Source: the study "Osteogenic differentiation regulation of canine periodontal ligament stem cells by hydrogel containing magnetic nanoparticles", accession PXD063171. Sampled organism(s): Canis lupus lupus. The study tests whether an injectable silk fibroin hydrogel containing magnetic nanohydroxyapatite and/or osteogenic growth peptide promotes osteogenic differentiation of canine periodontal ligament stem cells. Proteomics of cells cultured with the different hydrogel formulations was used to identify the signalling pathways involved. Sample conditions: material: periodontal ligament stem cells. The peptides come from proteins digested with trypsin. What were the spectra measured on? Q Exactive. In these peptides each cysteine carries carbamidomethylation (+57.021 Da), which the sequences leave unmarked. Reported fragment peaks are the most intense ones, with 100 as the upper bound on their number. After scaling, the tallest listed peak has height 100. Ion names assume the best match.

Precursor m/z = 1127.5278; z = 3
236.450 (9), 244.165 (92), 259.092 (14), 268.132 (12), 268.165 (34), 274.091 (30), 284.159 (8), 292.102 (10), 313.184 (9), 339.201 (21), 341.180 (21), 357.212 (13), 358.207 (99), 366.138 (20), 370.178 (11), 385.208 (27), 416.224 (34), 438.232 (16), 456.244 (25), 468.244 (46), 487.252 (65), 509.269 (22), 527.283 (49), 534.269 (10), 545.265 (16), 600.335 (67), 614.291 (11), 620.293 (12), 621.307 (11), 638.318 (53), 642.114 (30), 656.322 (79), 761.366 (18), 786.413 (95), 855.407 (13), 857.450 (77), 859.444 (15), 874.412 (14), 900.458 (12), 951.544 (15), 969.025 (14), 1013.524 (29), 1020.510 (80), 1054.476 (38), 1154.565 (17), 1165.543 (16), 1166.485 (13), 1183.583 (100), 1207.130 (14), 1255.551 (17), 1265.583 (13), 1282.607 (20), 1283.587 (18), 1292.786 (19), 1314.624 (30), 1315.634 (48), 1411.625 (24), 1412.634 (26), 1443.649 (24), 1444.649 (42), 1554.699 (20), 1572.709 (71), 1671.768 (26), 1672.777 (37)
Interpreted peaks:
- 244.165: y2
- 358.207: y3
- 487.252: y4
- 600.335: y5
- 786.413: y6
- 857.450: y7
- 1020.510: y8
- 1183.583: y9
- 1314.624: y10
- 1443.649: y11
- 1572.709: y12
- 1671.768: y13
- 385.208: b4
- 456.244: b5
- 527.283: b6
- 656.322: b7
- 900.458: b9
- 1013.524: b10
- 341.180: y3-17
- 1554.699: y12-18
- 268.132: b3-18
- 438.232: b5-18
- 509.269: b6-18
- 638.318: b7-18
- 357.212: a4
- 259.092: internal-EE
- 268.165: internal-PVA
- 284.159: internal-SPV
- 339.201: internal-PVAA
- 468.244: internal-PVAAE
- 534.269: internal-YAWL
- 1672.777: y13 13C
Suggested sequence: TSPVAAEPFLSGTSSNYVEEMYYAWLENPK (prob. 99%)
Modified residues: none | Molecular formula: C154H222N34O50S | Error: +0.6 ppm | Explained intensity: 69% | Cleavages seen: 18 of 29 | Organism: Canis lupus